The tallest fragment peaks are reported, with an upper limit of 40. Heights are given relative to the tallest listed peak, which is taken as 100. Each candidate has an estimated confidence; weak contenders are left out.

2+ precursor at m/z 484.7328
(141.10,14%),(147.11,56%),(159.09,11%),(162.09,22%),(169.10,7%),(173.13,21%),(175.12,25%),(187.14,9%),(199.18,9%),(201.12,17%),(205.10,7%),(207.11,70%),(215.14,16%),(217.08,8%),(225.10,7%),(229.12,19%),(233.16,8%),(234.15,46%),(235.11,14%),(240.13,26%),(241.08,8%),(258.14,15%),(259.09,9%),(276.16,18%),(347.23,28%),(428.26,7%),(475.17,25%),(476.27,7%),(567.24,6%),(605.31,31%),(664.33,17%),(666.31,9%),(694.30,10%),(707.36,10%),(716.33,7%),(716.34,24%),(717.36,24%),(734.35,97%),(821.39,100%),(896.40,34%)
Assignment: FSEEEISK [very high]
PTMs: none; Molecular formula: C42H65N9O17; Theoretical neutral mass: 967.4498 Da; Intensity explained: 60%; Protein: Malate dehydrogenase, mitochondrial (mdh-2, O02640); Protein's organism: Caenorhabditis elegans; Precursor neutral mass: 967.451 Da
Fragment assignments: y1 = 147.11; int. IS-CO = 173.13; int. IS = 201.12; a2 = 207.11; int. SE = 217.08; y2 = 234.15; b2 = 235.11; int. EE-H2O = 241.08; int. EE = 259.09; y3 = 347.23; int. SEEE = 475.17; y4 = 476.27; y5 = 605.31; y6 = 734.35; y7 = 821.39

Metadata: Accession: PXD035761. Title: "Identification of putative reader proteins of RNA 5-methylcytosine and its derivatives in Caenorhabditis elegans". The sample analysed here came from Caenorhabditis elegans. Whole-worm lysate pulldown with biotinylated modified RNA baits; TCEP reduction, iodoacetamide alkylation, Lys-C/trypsin digestion, C18 desalting; nano RP-LC (50 cm EASY-Spray C18, 4 h gradient) on Q Exactive, DDA top-15 HCD; MaxQuant, iBAQ. Recorded for this sample: material: whole worm lysate, RNA bait pulldown; time: gravid adult; medium: NGM plates with E. coli HB101. The protein sample was treated with trypsin for digestion. Instrument used: Q Exactive. Processing: isotope clusters collapsed and converted to charge 1; other peaks left as measured.